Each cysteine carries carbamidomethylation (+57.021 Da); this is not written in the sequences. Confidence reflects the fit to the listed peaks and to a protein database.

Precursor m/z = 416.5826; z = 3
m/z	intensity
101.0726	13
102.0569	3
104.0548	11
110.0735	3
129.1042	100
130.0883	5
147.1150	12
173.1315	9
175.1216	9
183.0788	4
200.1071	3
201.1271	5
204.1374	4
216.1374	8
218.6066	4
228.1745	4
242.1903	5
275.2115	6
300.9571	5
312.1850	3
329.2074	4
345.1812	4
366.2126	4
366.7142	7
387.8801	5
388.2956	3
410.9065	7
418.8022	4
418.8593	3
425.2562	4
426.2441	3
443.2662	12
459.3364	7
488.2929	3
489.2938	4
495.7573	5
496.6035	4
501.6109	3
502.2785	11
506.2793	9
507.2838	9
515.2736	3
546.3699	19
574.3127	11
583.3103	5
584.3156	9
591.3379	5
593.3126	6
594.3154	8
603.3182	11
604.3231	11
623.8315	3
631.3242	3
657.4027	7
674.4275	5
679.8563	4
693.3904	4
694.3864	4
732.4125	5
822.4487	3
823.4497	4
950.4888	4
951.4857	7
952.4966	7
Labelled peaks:
147.1150: y1
275.2115: y2
388.2956: y3
459.3364: y4
546.3699: y5
674.4275: y6
228.1745: b2
443.2662: b4
574.3127: b5
129.1042: y1-H2O
130.0883: y1-NH3
657.4027: y6-NH3
329.2074: y6-NH3^2
502.2785: y9-NH3^2
425.2562: b4-H2O
426.2441: b4-NH3
410.9065: parent-NH3^3
101.0726: imm. Q
104.0548: imm. M
Hits: {"KVQSMQSALKK": "99%"}
Modified residues: none; Matched intensity: 51%; From protein: Component of the preprotein translocase (yajC, A0A291BVQ8); Position in protein: 28-38; Measured neutral mass: 1246.726 Da; Residues the ladder does not order: K1-V2, Q3-S4

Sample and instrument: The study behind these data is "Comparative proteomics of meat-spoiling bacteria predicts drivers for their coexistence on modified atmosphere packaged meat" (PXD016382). Experimental condition: material: bacterial cells; medium: meat simulation medium; time: exponential growth phase. Proteins were cut into peptides with trypsin. The fragmentation method was HCD, and the measurements were made on Q Exactive HF-X.